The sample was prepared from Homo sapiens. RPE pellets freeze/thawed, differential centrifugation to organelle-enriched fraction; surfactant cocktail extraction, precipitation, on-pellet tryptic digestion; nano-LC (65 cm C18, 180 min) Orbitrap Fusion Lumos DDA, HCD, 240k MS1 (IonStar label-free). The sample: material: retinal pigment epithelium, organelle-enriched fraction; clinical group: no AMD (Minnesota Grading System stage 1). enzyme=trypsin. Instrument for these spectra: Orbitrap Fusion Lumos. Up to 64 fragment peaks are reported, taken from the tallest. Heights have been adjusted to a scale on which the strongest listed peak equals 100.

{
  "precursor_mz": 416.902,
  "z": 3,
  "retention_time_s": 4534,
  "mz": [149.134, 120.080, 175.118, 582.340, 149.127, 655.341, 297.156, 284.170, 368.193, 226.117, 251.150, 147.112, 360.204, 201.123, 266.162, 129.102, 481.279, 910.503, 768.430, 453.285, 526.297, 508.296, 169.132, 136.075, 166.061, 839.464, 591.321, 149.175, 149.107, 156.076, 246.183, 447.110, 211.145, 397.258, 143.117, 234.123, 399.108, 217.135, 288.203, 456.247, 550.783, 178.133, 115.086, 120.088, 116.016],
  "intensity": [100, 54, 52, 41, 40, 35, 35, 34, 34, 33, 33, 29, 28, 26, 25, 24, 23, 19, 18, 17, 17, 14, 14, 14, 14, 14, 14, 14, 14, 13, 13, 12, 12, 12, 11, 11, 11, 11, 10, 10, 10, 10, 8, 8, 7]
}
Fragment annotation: 147.112 -> y1+ +K, 284.170 -> y2+ +H, 397.258 -> y3+ +I, 526.297 -> y4+ +E, 655.341 -> y5+ +E, 768.430 -> y6+ +L, 839.464 -> y7+ +A, 910.503 -> y8+ +A, 211.145 -> b2+ +LP, 481.279 -> b5+ +QAA, 129.102 -> y1-H2O+, 266.162 -> y2-H2O+, 508.296 -> y4-H2O+, 453.285 -> a5+, 297.156 -> internal PQA, 368.193 -> internal PQAA
Best match: LPQAALEEIHK 0.99
Mods: none
Theoretical neutral mass: 1247.6874 Da
Backbone bonds with an ion: 9 of 10
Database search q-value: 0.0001
Species: Homo sapiens
Neutral mass: 1247.684 Da
Specificity: one end was not made by the enzyme
Order not shown by the fragments: L1-P2